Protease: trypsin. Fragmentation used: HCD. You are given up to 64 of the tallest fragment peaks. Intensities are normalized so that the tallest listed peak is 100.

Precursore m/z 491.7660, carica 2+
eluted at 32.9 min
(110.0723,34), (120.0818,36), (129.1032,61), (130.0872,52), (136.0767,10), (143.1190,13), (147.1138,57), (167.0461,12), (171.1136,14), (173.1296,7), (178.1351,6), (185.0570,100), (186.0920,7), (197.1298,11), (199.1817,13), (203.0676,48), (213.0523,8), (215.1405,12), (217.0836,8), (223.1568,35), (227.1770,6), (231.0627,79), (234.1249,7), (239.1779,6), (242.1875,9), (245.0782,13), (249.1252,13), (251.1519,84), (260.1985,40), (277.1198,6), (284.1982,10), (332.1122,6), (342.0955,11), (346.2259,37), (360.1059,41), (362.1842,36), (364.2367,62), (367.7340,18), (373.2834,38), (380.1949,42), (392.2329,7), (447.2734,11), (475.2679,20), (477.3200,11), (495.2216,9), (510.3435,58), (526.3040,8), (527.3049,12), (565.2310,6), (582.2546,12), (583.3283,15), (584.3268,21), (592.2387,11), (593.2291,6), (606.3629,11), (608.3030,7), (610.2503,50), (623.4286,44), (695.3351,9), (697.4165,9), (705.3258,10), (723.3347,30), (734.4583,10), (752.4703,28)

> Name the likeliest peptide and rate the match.
DDQ(+0.98)IHILK
Confidence: firm

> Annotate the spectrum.
y1: 147.1138
y2: 260.1985
y3: 373.2834
y4: 510.3435
y5: 623.4286
y6: 752.4703
b2: 231.0627
b3: 360.1059
b5: 610.2503
b6: 723.3347
y1-H2O: 129.1032
y1-NH3: 130.0872
y2-H2O: 242.1875
b2-H2O: 213.0523
b3-H2O: 342.0955
b5-H2O: 592.2387
b5-NH3: 593.2291
b6-H2O: 705.3258
a2: 203.0676
a3: 332.1122
a5: 582.2546
internal IL-CO: 199.1817
internal DQ(+0.98)-CO: 217.0836
internal IH-CO: 223.1568
internal IL: 227.1770
internal DQ(+0.98): 245.0782
internal IH: 251.1519
internal IHI: 364.2367
internal Q(+0.98)IH: 380.1949
internal IHIL: 477.3200
internal DQ(+0.98)IH: 495.2216
imm(H): 110.0723

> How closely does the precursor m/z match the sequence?
Calc. m/z 491.7638, error +4.4 ppm.

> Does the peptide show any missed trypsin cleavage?
The peptide contains none.